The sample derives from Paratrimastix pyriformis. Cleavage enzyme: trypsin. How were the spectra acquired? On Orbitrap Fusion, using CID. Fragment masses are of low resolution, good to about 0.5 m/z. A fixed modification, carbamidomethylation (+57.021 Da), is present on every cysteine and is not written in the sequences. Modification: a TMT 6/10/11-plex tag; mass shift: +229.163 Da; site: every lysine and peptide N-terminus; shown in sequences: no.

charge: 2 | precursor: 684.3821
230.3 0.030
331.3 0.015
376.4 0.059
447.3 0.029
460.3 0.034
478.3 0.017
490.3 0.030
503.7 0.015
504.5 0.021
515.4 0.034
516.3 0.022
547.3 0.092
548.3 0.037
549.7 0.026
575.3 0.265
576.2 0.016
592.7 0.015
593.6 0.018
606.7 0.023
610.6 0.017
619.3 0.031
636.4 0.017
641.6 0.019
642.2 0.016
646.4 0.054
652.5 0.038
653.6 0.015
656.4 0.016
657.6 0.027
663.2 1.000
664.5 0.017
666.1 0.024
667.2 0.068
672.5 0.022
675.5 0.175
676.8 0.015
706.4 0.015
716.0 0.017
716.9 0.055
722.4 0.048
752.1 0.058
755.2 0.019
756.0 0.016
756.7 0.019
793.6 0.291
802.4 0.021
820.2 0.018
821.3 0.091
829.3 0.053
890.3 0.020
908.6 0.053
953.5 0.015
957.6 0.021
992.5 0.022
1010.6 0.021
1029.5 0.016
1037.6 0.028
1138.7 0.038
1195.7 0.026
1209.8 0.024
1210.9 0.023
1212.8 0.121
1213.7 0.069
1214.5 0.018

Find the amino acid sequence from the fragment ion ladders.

The 2+ precursor at m/z 684.3821 corresponds to a neutral mass of 1366.750 Da.

The y-ion series, read from the C-terminus, with a start of 19.018 (water plus a proton):
y1 376.4: +357.4 = K(+229.16)
y2 490.3: +113.9 = N
y? 646.4: +156.1 = possibly R, or G + V (order not shown)
y? 793.6: +147.2 = F
y? 908.6: +115.0 = D
y? 1037.6: +129.0 = E
Spacing between the final y ion and MH+: 330.2 = T with the terminal +229.16

b ladder from the N-terminus, baseline proton = 1.007:
b2 460.3: +459.3 = possibly D + D, or E + T, or M + V, after taking off the terminal +229.16 (order not shown)
b3 575.3: +115.0 = D
b4 722.4: +147.1 = F
b5 821.3: +98.9 = V
b7 992.5: +171.2 = possibly G + N (order not shown)
Beyond the last b ion, up to the whole peptide (MH+, less water): 357.2 = K(+229.16)

Between the cleavages of b 821.3 and y 490.3, by the precursor mass: 57.2 = G

The matched sequence, TEDFVGNK, has a theoretical mass of 1366.750 Da.

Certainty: 99%
Interpreted peaks: {"y1": 376.4, "b2": 460.3, "y2": 490.3, "y3 or a3": 547.3, "b3": 575.3, "b3 isotope": 576.2, "y4": 646.4, "prec-H2O^2": 675.5, "b4": 722.4, "y5": 793.6, "b5": 821.3, "y6": 908.6, "b7": 992.5, "y7": 1037.6}